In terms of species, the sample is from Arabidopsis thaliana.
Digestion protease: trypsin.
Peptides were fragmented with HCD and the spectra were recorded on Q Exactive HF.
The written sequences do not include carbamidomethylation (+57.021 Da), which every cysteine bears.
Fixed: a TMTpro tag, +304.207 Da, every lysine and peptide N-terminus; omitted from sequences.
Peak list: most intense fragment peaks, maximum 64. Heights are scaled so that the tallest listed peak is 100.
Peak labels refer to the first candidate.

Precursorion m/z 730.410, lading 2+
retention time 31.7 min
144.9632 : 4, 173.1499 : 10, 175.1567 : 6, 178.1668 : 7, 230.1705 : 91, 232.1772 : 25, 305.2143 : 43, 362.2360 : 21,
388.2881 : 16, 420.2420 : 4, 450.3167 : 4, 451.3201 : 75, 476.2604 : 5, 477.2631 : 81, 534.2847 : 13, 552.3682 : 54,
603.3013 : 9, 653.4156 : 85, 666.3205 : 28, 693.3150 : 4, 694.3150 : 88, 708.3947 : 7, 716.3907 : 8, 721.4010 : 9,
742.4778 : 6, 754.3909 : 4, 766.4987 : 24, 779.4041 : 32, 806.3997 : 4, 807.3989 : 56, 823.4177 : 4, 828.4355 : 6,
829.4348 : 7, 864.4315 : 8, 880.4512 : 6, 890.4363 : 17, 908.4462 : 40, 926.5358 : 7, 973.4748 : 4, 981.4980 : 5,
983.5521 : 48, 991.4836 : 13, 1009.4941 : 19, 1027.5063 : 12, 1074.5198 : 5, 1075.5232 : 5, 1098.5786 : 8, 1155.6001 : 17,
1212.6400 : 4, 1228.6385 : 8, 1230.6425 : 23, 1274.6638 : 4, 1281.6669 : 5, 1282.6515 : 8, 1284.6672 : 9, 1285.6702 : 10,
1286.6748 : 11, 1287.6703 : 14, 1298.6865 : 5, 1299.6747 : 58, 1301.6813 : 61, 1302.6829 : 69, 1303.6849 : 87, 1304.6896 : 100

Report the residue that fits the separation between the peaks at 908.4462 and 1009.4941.
Between the peaks lies a gap of 101.0479, matching threonine (T), for which the residue mass is 101.0477.

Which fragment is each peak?
305.2143 -> cleaved tag; 362.2360 -> b1; 451.3201 -> y1; 477.2631 -> b2; 534.2847 -> b3; 552.3682 -> y2; 653.4156 -> y3; 666.3205 -> a4; 694.3150 -> b4; 721.4010 -> precursor-H2O²⁺; 766.4987 -> y4; 779.4041 -> a5; 807.3989 -> b5; 880.4512 -> a6; 890.4363 -> b6-H2O; 908.4462 -> b6; 926.5358 -> y5; 981.4980 -> a7; 983.5521 -> y6; 991.4836 -> b7-H2O; 1009.4941 -> b7; 1098.5786 -> y7

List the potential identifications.
GDGCITTK [0.99]